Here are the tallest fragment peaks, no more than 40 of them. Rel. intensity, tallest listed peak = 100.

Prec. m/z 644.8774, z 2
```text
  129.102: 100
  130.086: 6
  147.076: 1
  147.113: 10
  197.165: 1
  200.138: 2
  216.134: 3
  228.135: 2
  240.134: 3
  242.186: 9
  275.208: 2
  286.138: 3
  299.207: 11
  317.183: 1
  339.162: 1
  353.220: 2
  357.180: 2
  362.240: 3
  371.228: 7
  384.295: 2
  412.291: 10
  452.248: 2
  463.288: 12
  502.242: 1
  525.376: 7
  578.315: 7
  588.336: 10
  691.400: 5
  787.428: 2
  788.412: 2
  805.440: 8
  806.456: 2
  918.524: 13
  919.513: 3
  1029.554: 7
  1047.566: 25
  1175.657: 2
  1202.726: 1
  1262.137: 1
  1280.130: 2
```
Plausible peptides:
* LKELNIDTSKK	99%
Chemical formula: C56H101N15O19; Calculated monoisotopic mass: 1287.7398 Da; Error: +0.3 ppm; Bonds covered: 10 of 10; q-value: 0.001; Protein's organism: Plasmodium falciparum
Fragment matches: 129.10 y1-H2O, 1047.57 y9, 918.52 y8, 463.29 y4, 147.11 y1, 588.34 y10++, 242.19 b2, 805.44 y7, 371.23 b3, 1029.55 y9-H2O, 578.32 y5, 130.09 y1-NH3, 691.40 y6, 216.13 internal-SK, 362.24 y3, 275.21 y2, 1175.66 y10, 228.14 internal-LN, 200.14 internal-LN-CO, 788.41 y7-NH3, 787.43 y7-H2O, 353.22 b3-H2O, 317.18 internal-TSK

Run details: The biological material was derived from Plasmodium falciparum 3D7. Sample conditions: material: infected red blood cells, mid-trophozoite stage; genotype: PTP7-GFP endogenous tag; treatment: GFP-Trap pull-down of PTP7-GFP; time: mid-trophozoite stage; medium: RPMI 1640 with human serum and AlbuMAX II, human red blood cells; extract: co-immunoprecipitation eluate (GFP-Trap). Proteins were subjected to digestion with trypsin. Data acquired on Q Exactive HF.